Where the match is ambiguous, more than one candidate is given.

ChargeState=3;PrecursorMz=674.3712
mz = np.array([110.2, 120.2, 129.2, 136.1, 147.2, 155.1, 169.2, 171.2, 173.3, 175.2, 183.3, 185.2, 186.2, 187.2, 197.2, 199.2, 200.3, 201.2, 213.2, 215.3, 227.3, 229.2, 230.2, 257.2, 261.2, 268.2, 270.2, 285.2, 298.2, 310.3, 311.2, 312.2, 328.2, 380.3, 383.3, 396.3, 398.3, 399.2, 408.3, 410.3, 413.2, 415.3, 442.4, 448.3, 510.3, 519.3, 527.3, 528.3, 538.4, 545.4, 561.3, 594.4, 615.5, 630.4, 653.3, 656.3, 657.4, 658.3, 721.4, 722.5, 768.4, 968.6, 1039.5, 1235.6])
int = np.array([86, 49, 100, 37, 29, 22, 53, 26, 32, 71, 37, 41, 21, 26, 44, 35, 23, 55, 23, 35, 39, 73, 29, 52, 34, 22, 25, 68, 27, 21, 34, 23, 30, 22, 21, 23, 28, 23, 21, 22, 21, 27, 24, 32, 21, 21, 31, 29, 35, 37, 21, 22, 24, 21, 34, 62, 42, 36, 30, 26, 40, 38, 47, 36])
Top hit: HFLM(+15.99)IKPVASLDDILHR [near certain, 99%]
Elemental formula: C92H149N25O24S; Calculated mass: 2020.0928 Da; Mass error: -0.5 ppm; Explained intensity: 36%; Cleavages seen: 13 of 16; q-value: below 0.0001; Residues whose order the peaks leave open: H1-F2, I5-K6, S10-L11
Fragment assignments: 110.2 -> Imm-H, 175.2 -> y(1), 285.2 -> b(2), 257.2 -> a(2), 120.2 -> Imm-F, 1039.5 -> y(9), 768.4 -> y(6), 968.6 -> y(8), 545.4 -> b(4), 1235.6 -> y(11), 538.4 -> y(4), 653.3 -> y(5), 527.3 -> b(9)²⁺ or b(4)-H2O, 328.2 -> b(8)³⁺, 398.3 -> b(3), 442.4 -> b(7)²⁺, 312.2 -> y(2), 213.2 -> y(3)²⁺, 380.3 -> b(3)-H2O or y(10)³⁺, 408.3 -> y(3)-NH3

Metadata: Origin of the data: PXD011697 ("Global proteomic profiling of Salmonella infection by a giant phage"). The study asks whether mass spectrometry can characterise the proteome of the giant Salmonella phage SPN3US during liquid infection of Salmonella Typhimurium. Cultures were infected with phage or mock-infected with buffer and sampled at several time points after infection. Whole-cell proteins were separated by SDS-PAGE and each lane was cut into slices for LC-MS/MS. Sample conditions: organism: Salmonella enterica serovar Typhimurium; material: cells; medium: M9CA medium with glucose. The peptides come from proteins digested with trypsin. MS instrument: Orbitrap Fusion Lumos. Expect fragment mass errors of up to 0.5 m/z.